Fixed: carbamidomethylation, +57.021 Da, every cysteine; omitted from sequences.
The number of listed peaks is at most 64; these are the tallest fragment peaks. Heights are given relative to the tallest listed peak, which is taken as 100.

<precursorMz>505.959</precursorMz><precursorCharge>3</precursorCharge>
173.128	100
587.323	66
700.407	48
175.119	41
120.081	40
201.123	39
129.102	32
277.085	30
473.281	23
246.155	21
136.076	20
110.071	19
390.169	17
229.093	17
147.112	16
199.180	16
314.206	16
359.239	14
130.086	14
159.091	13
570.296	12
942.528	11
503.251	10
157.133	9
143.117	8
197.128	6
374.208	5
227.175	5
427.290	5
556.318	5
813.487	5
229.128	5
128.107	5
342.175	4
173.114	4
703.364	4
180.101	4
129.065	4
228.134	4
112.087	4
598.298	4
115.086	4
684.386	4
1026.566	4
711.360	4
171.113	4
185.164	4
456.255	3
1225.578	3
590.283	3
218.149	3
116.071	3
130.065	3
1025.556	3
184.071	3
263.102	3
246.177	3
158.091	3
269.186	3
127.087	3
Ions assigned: immonium R-NH3 at 112.087, y1-NH3+ at 158.091, a2+ at 173.128, y1+ at 175.119, internal LI-CO at 199.180, b2+ at 201.123, internal LI at 227.175, internal IN at 228.134, internal NN at 229.093, y2-NH3+ at 229.128, y2+ at 246.155, internal M[Oxidation]E at 277.085, b3+ at 314.206, internal INN at 342.175, y3+ at 359.239, internal LIM[Oxidation] at 374.208, internal IM[Oxidation]E at 390.169, b4+ at 427.290, y4-NH3+ at 456.255, y4+ at 473.281, internal LIM[Oxidation]E at 503.251, b5-H2O+ at 556.318, y5-NH3+ at 570.296, y5+ at 587.323, y6+ at 700.407, b6+ at 703.364, y7+ at 813.487, y8+ at 942.528, b9-H2O+ at 1025.556, b9-H2O+ 13C at 1026.566
Peptide matches:
* TVLIM[Oxidation]ELINNIAR	secure
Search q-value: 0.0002
Measured neutral mass: 1514.855 Da
Residues the ladder does not order: T1-V2

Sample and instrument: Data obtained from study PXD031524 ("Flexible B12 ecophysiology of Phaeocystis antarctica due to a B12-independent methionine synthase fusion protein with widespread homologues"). Sampled organism(s): Phaeocystis antarctica. The study examines how the Antarctic haptophyte Phaeocystis antarctica responds to a matrix of iron and vitamin B12 conditions, testing whether it requires B12. Cultures were analysed by label-free shotgun proteomics with proteogenomics, which detected a B12-independent methionine synthase fusion protein (MetE-fusion). The digest was prepared with trypsin. Acquired on Q Exactive.